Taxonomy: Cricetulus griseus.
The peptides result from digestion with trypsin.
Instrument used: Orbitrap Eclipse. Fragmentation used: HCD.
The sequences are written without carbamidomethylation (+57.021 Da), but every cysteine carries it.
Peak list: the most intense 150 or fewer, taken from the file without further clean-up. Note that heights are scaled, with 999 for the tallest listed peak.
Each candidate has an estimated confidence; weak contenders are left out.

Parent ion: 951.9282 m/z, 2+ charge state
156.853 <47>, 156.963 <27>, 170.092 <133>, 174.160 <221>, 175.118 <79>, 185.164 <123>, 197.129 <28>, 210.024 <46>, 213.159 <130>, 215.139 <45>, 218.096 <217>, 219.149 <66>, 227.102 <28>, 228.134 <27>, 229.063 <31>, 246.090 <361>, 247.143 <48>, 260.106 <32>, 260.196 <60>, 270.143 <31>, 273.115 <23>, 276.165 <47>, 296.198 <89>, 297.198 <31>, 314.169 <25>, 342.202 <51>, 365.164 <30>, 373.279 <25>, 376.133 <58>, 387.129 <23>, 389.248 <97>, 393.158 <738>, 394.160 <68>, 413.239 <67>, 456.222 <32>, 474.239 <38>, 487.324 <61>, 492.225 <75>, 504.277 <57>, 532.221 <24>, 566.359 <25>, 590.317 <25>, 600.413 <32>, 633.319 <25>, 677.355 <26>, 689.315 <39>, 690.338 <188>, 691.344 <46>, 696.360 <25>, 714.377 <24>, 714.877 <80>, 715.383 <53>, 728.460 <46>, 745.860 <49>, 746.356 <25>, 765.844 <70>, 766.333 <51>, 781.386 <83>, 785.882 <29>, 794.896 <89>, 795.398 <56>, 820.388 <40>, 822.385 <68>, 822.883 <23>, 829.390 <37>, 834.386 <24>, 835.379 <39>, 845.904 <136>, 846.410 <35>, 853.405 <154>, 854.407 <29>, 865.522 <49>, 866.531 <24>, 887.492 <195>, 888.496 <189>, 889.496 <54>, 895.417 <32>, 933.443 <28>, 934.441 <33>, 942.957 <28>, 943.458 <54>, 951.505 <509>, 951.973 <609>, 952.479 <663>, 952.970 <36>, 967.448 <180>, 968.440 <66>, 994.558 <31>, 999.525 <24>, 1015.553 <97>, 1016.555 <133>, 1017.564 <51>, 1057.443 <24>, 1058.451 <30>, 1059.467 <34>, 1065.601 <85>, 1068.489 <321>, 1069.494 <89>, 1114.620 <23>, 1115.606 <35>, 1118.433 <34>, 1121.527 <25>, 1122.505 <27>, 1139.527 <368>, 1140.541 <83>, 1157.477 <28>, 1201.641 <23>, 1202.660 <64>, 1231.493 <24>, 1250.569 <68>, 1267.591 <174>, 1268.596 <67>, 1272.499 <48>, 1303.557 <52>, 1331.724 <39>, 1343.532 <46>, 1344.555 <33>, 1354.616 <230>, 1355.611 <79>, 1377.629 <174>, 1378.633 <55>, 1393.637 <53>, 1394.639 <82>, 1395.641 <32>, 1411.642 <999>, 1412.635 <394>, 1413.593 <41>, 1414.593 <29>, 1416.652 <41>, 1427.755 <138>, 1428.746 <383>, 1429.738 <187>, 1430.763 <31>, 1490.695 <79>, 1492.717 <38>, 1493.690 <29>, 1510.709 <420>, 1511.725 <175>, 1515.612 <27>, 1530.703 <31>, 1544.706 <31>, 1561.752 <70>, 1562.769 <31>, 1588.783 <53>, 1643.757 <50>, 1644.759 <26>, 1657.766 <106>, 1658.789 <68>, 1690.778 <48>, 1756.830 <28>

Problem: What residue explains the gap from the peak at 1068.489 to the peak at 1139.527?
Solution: The residue mass of alanine (A) is 71.037, which matches the gap of 71.038.

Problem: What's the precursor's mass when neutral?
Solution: Applying (m/z − 1.00728) × 2 yields 1901.842 Da.

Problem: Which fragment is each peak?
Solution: y(1) = 175.12; y(2) = 276.17; y(3) = 389.25; y(4) = 504.28; y(5) = 633.32; y(6) = 690.34; y(7) = 853.41; y(8) = 967.45; y(9) = 1068.49; y(10) = 1139.53; y(11) = 1267.59; y(12) = 1354.62; y(13) = 1411.64; y(14) = 1510.71; y(15) = 1657.77; y(15) 2+ = 829.39; b(2) = 246.09; b(3) = 393.16; b(4) = 492.23; b(8) = 835.38; y(10)-H2O = 1121.53; y(10)-NH3 = 1122.51; y(11)-NH3 = 1250.57; y(13)-H2O = 1393.64; y(14)-NH3 = 1493.69; y(15)-H2O 2+ = 820.39; b(2)-NH3 = 229.06; b(3)-NH3 = 376.13; b(5)-NH3 = 532.22; a(2) = 218.10; a(3) = 365.16; int(LT-H2O) = 197.13; int(LT) = 215.14; int(FV-CO) = 219.15; int(FV) = 247.14; int(GSQ) = 273.12; b(3) 13C = 394.16; y(6) 13C = 691.34; y(7) 13C = 854.41; y(9) 13C = 1069.49; y(11) 13C = 1268.60; y(12) 13C = 1355.61; y(13)-H2O 13C = 1394.64; y(13)-H2O 13C2 = 1395.64; y(13) 13C = 1412.64; y(14) 13C = 1511.73

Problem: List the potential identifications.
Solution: NMFVGSQATNYGEDLTR - secure, 99%

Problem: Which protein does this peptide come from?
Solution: Reticulocalbin-3 (A0A8C2LGE9), residues 307 to 323 (other genes whose proteins hold it: 1).

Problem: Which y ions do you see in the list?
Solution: y1, y2, y3, y4, y5, y6, y7, y8, y9, y10, y11, y12, y13, y14 and y15.